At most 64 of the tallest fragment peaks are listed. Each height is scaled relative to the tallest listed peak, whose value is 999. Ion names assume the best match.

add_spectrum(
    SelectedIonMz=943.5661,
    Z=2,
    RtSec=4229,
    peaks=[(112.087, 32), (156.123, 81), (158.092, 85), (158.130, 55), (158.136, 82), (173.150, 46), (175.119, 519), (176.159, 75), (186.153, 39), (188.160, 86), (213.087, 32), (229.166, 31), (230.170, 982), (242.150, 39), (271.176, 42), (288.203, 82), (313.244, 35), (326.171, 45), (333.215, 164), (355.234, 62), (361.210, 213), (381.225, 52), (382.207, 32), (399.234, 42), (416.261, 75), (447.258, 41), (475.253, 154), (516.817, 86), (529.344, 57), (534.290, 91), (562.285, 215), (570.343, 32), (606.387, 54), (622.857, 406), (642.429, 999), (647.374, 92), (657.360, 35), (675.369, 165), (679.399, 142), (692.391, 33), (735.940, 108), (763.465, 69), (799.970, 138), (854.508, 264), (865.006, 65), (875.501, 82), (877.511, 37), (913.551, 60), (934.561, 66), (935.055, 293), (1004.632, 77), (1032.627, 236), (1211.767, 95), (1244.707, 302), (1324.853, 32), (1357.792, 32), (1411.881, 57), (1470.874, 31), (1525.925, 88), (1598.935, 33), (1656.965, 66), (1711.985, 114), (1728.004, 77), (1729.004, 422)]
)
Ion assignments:
175.119  y1 +R
288.203  y2 +L
416.261  y3 +Q
529.344  y4 +I
642.429  y5 +L
854.508  y7 +PD
1211.767  y8 +K[TMT6plex]
606.387  y8(2+)
1324.853  y9 +I
1411.881  y10 +S
1525.925  y11 +N
763.465  y11(2+)
361.210  b1 +[TMT6plex]-M
475.253  b2 +N
562.285  b3 +S
675.369  b4 +I
1032.627  b5 +K[TMT6plex]
1244.707  b7 +PD
622.857  b7(2+)
1357.792  b8 +L
679.399  b8(2+)
1470.874  b9 +I
735.940  b9(2+)
1598.935  b10 +Q
799.970  b10(2+)
158.092  y1-NH3
271.176  y2-NH3
399.234  y3-NH3
657.360  b4-H2O
333.215  a1
447.258  a2
534.290  a3
647.374  a4
1004.632  a5
934.561  precursor-H2O(2+)
935.055  precursor-NH3(2+)
213.087  internal-PD
242.150  internal-IQ
326.171  internal-PDL
355.234  internal-LIQ
570.343  internal-K[TMT6plex]PD
112.087  immonium R-NH3
230.170  cleaved tag
Candidate: [TMT6plex]-MNSIK[TMT6plex]PDLIQLR, 0.99
Monoisotopic mass: 1885.1225 Da | Measured neutral mass: 1885.118 Da

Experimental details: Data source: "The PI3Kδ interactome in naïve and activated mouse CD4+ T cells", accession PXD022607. Species: Mus musculus. Cleavage enzyme: trypsin. Fragmentation was carried out by HCD, with Q Exactive Plus as the instrument.